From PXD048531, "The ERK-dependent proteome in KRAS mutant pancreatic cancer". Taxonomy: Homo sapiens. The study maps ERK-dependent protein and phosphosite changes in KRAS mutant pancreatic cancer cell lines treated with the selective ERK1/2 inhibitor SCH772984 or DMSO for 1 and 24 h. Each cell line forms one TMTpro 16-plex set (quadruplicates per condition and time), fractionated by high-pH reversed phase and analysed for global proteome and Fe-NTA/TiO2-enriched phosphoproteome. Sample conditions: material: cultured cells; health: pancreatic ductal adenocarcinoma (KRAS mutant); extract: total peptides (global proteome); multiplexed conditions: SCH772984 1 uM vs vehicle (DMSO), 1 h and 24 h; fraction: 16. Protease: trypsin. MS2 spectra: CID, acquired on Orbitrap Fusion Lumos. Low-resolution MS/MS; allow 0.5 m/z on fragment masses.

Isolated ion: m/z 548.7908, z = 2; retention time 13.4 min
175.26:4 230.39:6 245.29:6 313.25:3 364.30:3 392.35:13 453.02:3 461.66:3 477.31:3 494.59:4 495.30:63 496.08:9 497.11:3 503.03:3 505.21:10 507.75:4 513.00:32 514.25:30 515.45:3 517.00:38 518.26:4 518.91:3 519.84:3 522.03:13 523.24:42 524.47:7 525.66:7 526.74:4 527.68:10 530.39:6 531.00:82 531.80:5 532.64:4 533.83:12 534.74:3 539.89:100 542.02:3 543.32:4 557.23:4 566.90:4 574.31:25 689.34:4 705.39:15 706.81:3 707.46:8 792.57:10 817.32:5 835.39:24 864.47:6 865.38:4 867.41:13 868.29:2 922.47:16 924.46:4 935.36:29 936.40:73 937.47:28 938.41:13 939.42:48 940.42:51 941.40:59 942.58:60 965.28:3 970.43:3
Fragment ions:
  175.26 y1
  477.31 y4
  574.31 y5
  705.39 y6
  392.35 b1
  523.24 b2
  707.46 b4
  835.39 b5
  922.47 b6
  557.23 y5-NH3
  505.21 b2-H2O
  689.34 b4-H2O
  364.30 a1
  495.30 a2
  539.89 parent-H2O++
Match: (+304.21)-SMPSQSR
P(correct): 99%
Molecular formula: C38[13C]7H78N12[15N]2O15S
Intensity explained: 31%
Backbone bonds with an ion: 6 of 6
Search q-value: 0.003
Source protein: Protein Smaug homolog 2 (SAMD4B, Q5PRF9)
Protein's organism: Homo sapiens
Neutral mass: 1095.567 Da
Termini: one end was not made by the enzyme
Residues the ladder does not order: none